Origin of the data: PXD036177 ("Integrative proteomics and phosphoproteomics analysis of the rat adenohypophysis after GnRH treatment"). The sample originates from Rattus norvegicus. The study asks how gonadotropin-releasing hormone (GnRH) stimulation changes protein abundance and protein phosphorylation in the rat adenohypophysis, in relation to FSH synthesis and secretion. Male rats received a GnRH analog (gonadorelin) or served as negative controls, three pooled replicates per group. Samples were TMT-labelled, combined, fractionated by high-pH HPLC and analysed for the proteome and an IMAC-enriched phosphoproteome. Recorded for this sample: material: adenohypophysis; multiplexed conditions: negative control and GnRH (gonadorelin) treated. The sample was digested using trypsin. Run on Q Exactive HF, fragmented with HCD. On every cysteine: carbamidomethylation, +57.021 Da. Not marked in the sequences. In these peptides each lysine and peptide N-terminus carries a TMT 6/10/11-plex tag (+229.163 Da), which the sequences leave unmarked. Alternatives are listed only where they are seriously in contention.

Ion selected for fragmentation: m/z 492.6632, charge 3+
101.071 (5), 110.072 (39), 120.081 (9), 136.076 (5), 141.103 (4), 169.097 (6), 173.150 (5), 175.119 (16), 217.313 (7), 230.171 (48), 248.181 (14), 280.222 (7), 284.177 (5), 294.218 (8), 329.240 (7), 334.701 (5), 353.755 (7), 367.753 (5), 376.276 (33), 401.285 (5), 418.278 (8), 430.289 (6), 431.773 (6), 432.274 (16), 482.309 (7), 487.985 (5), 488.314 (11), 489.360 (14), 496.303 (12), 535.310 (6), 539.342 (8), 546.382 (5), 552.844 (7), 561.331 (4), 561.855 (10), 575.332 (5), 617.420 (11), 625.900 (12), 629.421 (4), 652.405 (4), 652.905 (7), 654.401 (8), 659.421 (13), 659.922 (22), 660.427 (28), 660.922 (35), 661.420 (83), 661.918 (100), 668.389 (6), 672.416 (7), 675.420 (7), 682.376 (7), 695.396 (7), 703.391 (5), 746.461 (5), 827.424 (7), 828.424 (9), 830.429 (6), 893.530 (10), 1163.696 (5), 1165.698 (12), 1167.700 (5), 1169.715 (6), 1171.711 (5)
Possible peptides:
#1 KTIEGLK [strong]
Formula: C59[13C]12H125N12[15N]3O17 | Mass error: -0.9 ppm | Source protein: Zinc finger protein 512 (Zfp512, A0A8I6A0X6) | Position in protein: 183-189 | Neutral mass: 1474.968 Da | Order taken from the database: T2-I3
Matched peaks: 376.276 y1, 489.360 y2, 546.382 y3, 675.420 y4, 294.218 b1(2+), 401.285 b3(2+), 230.171 intact tag